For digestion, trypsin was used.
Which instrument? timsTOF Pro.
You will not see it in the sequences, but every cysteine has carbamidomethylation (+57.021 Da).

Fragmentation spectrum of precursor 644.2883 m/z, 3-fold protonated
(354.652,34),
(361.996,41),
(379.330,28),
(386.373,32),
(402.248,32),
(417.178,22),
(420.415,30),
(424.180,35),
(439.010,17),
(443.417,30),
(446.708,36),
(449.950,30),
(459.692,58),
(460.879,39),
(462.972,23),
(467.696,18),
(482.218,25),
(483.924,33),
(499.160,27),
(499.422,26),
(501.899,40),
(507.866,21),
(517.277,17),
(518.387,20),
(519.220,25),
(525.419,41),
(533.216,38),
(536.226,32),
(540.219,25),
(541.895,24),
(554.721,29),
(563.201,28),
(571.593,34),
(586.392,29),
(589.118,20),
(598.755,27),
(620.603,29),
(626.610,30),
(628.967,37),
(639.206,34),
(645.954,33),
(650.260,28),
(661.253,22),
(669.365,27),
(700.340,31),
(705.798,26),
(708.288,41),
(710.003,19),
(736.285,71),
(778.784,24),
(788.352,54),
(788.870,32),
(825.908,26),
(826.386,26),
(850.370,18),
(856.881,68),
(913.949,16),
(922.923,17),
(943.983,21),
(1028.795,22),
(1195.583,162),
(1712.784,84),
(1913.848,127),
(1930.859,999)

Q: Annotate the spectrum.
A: 402.248 is y3 +LNR, 517.277 is y4 +D, 1195.583 is y10, 788.352 is y13^2+ +DQH, 1712.784 is y14 +H, 856.881 is y14^2+, 736.285 is b6, 417.178 is b7^2+ +P, 467.696 is b8^2+ +T, 533.216 is b9^2+ +M, 708.288 is a6, 1930.859 is parent

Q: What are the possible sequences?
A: SMHDQHPTMSYVDLNR - 99%

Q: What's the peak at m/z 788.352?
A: The ion observed at m/z 788.352 is y13^2+. It represents the last 13 residues (DQHPTMSYVDLNR), charge 2+.